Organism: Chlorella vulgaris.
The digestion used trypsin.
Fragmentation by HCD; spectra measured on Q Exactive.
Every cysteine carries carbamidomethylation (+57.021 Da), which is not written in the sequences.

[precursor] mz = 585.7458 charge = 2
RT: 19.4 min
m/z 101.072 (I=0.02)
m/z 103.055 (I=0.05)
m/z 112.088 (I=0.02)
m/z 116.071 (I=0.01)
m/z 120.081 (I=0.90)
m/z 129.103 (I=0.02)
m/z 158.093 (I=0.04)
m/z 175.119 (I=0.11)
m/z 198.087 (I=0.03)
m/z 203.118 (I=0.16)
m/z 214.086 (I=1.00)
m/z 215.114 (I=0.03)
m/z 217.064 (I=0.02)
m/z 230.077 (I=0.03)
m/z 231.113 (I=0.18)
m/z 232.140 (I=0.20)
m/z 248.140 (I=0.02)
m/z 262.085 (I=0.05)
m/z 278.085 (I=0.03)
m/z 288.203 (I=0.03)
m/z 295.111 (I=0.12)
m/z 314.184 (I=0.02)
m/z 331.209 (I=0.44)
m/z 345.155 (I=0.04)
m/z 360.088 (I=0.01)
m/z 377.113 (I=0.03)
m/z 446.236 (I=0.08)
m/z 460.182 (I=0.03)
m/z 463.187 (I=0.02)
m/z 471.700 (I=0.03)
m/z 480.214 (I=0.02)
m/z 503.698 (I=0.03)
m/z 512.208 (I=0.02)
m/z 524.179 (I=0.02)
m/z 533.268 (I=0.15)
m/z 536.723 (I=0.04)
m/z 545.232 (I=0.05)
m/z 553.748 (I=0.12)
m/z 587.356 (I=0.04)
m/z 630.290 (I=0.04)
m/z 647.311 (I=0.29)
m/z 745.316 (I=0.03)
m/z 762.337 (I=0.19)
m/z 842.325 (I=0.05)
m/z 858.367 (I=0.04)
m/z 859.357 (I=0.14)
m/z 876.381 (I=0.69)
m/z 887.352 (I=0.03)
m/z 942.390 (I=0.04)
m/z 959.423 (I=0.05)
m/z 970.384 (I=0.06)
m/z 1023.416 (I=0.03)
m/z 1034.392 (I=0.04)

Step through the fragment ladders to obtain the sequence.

With m/z 585.7458 and charge 2+, the precursor has a neutral mass of 1169.477 Da.

Beginning at water plus a proton (19.018), read the y ions from the C-terminus:
y1 175.119: +156.101 = R
y2 232.140: +57.021 = G
y3 331.209: +99.069 = V
y4 446.236: +115.027 = D
y5 533.268: +87.032 = S
y6 647.311: +114.043 = N
y7 762.337: +115.026 = D
y8 876.381: +114.044 = N
y9 1023.416: +147.035 = M(+15.99)
Gap from the last y ion to MH+: 147.07 = F

Stepping through the b ions from the N-terminus, beginning from a proton (1.007):
b2 295.111: +294.104 = possibly F + M(+15.99), or M + Y
b4 524.179: +229.068 = possibly D + N

The matched peptide reads FM[Oxidation]NDNSDVGR and has a calculated mass of 1169.477 Da.

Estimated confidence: 99%
Assignments:
y1 175.12
y2 232.14
y3 331.21
y4 446.24
y5 533.27
y6 647.31
y7 762.34
y8 876.38
y9 1023.42
y9^2 512.21
b2 295.11
b4 524.18
y1-17 158.09
y2-17 215.11
y3-17 314.18
y6-17 630.29
y7-17 745.32
y8-18 858.37
y8-17 859.36
y9-64 959.42
y9-64^2 480.21
y9-17^2 503.70
b2-64 231.11
b3-64 345.16
b4-64 460.18
parent-64^2 553.75
internal-ND 230.08
internal-M[Oxidation]N 262.09
internal-M[Oxidation]ND 377.11
imm. R-17 112.09
imm. F 120.08